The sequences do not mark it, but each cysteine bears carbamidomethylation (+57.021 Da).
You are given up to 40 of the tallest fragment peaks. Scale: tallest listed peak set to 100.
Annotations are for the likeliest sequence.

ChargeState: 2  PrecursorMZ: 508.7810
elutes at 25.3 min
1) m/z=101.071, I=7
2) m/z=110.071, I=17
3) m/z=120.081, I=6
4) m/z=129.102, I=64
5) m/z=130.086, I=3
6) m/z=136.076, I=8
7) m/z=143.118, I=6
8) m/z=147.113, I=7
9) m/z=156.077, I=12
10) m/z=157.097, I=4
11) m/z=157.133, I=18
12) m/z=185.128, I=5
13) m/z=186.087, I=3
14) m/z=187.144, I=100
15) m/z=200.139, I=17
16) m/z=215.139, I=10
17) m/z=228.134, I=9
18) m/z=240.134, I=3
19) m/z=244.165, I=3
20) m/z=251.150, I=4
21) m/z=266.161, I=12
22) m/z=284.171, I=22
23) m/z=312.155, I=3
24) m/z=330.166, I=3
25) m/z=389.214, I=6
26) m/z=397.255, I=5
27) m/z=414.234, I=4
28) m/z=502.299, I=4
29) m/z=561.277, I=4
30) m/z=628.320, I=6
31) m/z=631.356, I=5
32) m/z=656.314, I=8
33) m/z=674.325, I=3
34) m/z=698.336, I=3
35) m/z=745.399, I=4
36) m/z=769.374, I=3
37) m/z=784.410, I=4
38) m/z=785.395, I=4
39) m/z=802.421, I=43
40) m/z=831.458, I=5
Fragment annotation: y_1 +K at 147.113, y_2 +H at 284.171, y_3 +L at 397.255, y_5 +SF at 631.356, y_6 +N at 745.399, y_7 +G at 802.421, b_2 +TL at 215.139, y_1-H2O at 129.102, y_1-NH3 at 130.086, y_2-H2O at 266.161, y_7-H2O at 784.410, y_7-NH3 at 785.395, a_2 at 187.144, a_3 at 244.165, int(LH) at 251.150, imm(H) at 110.071, imm(F) at 120.081
Top hit: TLGNSFLHK
Confidence in the match: 0.99
Next best: none
Mods: none | Calculated mass: 1015.5451 Da | Mass error: +2.3 ppm | From protein: von Willebrand factor (VWF, P04275) | Protein positions: 1862-1870 | Taxon: Homo sapiens | Neutral mass: 1015.547 Da | Residues the ladder does not order: T1-L2, S5-F6

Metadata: The sample analysed here came from Homo sapiens. Experimental condition: clinical group: histologically normal; time: adult; material: lung; extract: basic reversed-phase peptide fractionation; method: basic reversed-phase fractionation, LTQ Orbitrap Velos; fraction: 22. Fragmented using HCD.